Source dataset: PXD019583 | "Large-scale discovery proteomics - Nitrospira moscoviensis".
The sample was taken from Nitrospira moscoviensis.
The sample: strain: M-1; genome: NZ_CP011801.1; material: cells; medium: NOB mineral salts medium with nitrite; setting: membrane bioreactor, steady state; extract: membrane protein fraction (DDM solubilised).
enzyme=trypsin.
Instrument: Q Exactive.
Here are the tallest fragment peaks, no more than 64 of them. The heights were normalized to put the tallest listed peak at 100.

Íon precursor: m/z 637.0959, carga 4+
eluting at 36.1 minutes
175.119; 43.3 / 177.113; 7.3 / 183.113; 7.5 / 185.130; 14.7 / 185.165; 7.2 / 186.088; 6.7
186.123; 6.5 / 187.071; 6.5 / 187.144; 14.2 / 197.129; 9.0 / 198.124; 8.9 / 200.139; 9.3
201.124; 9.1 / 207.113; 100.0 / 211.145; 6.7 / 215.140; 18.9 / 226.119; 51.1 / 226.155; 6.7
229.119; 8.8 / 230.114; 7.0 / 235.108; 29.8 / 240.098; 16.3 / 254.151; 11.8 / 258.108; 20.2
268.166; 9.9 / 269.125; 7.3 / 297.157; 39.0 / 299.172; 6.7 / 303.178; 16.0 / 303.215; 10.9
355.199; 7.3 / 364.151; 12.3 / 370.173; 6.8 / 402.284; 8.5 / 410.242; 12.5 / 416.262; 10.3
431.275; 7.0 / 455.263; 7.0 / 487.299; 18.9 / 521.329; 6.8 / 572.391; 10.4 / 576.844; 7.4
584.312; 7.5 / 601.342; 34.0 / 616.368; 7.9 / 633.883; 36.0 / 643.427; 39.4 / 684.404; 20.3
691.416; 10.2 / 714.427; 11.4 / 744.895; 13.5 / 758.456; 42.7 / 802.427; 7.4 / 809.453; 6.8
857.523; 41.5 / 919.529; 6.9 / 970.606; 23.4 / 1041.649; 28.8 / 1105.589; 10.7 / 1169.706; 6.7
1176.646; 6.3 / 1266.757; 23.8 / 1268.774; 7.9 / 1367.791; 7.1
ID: SFEQWTGAGTITPQALVDAGLVKR, probable, 90%
Modified residues: none | Formula: C114H181N31O35 | Bond coverage: 14 of 23 | Species: Nitrospira moscoviensis | Observed mass: 2544.354 Da | Order not shown by the fragments: S1-F2, Q4-I11, G20-L21
Labelled peaks: y1 = 175.119; int AL = 185.130; int GAG = 186.088; int DA = 187.071; int TI-CO = 187.144; int TI-H2O = 197.129; int PQ-CO = 198.124; a2 = 207.113; int TI = 215.140; int PQ = 226.119; int TGA = 230.114; b2 = 235.108; int EQ-H2O = 240.098; int EQ = 258.108; int PQA = 297.157; y2 = 303.215; b3 = 364.151; y3 = 402.284; int PQAL = 410.242; y10(2+) = 521.329; y5 = 572.391; y11-NH3(2+) = 576.844; y12(2+) = 633.883; y6 = 643.427; y13(2+) = 684.404; y7 = 758.456; y8 = 857.523; y9 = 970.606; y10 = 1041.649; y11 = 1169.706; y12 = 1266.757; y13 = 1367.791